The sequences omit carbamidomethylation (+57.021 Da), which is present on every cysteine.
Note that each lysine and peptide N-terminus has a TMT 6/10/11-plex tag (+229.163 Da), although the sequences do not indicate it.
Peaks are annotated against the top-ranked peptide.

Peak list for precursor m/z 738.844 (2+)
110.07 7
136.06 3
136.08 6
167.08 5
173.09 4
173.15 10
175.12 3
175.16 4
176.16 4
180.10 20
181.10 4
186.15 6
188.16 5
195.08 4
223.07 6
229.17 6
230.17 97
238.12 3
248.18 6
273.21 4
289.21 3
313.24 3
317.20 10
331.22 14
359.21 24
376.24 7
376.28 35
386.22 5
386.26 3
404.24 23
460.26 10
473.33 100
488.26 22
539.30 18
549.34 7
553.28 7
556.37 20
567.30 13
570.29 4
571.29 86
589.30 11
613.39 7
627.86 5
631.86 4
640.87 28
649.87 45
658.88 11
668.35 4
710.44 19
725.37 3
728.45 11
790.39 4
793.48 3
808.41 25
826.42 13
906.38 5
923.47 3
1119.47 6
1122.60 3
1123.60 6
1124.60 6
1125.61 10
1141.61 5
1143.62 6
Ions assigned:
376.28  y1 +K
473.33  y2 +P
359.21  b1 +E
488.26  b2 +E
556.37  y3-H3PO4
613.39  y4-H3PO4
710.44  y5-H3PO4
571.29  b3-H3PO4
668.35  b4-H3PO4
725.37  b5-H3PO4
906.38  b6-H3PO4
331.22  a1
460.26  a2
230.17  tag ion
Proposed sequence: EET[Phospho]PGT[Phospho]PK
Est. probability: 99%
Also possible: none in contention
PTMs: phosphorylation on T3 and phosphorylation on T6
Molecular formula: C52[13C]8H101N11[15N]2O25P2
Monoisotopic mass: 1475.6716 Da
Matched intensity: 52%
Bonds covered: 4 of 7
Residues whose order the peaks leave open: T3-T6

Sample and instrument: Organism: Mus musculus. Conditions of this sample: strain: C57BL/6J; material: pancreatic islets.